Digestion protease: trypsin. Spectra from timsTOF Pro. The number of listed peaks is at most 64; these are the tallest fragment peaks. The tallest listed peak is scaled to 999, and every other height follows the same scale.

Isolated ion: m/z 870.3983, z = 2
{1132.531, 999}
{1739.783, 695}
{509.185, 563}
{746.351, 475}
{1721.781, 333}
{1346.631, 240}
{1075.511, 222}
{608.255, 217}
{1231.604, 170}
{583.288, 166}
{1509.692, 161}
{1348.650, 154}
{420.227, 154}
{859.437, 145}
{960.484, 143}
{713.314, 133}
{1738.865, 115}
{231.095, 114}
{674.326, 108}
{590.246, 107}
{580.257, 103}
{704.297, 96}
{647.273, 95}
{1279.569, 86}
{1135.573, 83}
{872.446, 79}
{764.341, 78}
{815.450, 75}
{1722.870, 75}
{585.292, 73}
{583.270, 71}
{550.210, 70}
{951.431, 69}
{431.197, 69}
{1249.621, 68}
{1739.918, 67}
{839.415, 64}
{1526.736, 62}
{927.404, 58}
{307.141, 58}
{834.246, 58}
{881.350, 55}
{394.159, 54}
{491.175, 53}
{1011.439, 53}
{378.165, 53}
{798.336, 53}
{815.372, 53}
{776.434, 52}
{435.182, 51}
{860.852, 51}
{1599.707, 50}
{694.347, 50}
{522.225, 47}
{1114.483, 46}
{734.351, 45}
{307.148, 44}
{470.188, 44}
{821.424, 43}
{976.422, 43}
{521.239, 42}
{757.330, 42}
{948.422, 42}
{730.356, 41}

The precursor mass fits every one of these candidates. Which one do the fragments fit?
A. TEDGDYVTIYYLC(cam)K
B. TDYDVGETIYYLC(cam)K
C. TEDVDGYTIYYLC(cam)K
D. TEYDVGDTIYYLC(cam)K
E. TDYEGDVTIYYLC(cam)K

It's D: TEYDVGDTIYYLC(cam)K. Matched fragment ions of the b and y series: 9 for A, 7 for B, 9 for C, 16 for D and 9 for E.

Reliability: 99%
Explained peaks:
b2	231.10
y2	307.14
YDV internal	378.17
b3	394.16
y3	420.23
b4-18	491.18
b4	509.19
a5	580.26
y4	583.29
b5-18	590.25
b5	608.26
b6-18	647.27
y5	746.35
y6	859.44
b8	881.35
y7	960.48
b9-18	976.42
y8	1075.51
y9	1132.53
y10	1231.60
y11	1346.63
y12	1509.69
parent	1739.78